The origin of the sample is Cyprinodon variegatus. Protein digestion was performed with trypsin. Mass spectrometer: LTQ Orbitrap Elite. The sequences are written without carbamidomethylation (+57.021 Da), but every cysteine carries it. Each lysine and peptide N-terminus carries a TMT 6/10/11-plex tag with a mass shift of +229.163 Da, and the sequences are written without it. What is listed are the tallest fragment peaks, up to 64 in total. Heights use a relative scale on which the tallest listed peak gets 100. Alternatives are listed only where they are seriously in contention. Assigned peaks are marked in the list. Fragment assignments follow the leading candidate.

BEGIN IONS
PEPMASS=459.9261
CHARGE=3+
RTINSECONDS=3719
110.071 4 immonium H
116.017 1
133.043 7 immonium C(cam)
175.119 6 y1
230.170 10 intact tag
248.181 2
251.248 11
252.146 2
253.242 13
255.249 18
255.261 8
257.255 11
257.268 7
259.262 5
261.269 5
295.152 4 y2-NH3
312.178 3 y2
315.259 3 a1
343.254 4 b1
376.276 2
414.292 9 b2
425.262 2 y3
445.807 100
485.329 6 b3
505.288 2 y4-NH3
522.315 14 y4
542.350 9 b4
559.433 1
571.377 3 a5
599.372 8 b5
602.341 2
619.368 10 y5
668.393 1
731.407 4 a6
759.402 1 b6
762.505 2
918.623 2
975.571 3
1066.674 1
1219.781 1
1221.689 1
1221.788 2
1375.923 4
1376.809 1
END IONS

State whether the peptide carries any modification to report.
Nope.

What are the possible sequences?
1. LAAGGCPPIHR (99%)

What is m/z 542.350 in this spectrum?
You are looking at b4 at m/z 542.350, which corresponds to the first 4 residues (LAAG), charge 1+.

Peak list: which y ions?
y1, y2, y3, y4 and y5.

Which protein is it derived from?
Peroxisomal bifunctional enzyme (A0A3Q2CEX9), residues 711 to 721 (other genes whose proteins hold it: 1).

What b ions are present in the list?
b1, b2, b3, b4, b5 and b6.